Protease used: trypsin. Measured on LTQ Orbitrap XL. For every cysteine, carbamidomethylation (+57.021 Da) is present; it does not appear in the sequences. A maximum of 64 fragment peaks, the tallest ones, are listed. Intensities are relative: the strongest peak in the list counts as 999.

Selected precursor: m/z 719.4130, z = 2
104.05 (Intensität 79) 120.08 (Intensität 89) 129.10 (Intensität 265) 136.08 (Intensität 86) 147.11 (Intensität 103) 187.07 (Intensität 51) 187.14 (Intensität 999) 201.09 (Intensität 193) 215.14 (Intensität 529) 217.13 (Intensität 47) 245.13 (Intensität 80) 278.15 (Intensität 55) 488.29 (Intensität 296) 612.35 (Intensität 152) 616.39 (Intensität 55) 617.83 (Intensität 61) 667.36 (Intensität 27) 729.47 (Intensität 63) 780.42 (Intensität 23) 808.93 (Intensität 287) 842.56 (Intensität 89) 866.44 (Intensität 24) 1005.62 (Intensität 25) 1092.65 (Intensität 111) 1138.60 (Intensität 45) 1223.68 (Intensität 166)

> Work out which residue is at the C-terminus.
Lysine, written K.

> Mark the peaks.
m/z 104.05: immonium M
m/z 129.10: y(1)-H2O
m/z 136.08: immonium Y
m/z 147.11: y(1)
m/z 187.14: a(2)
m/z 215.14: b(2)
m/z 278.15: y(2)
m/z 488.29: y(4)
m/z 612.35: y(10) 2+
m/z 616.39: y(5)
m/z 729.47: y(6)
m/z 842.56: y(7)
m/z 1005.62: y(8)
m/z 1092.65: y(9)
m/z 1223.68: y(10)

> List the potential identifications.
1. TIMSYLLKPIMK [very high, 99%]

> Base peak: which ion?
You are looking at a(2) at m/z 187.14, which corresponds to the first 2 residues (TI), charge 1+, minus CO.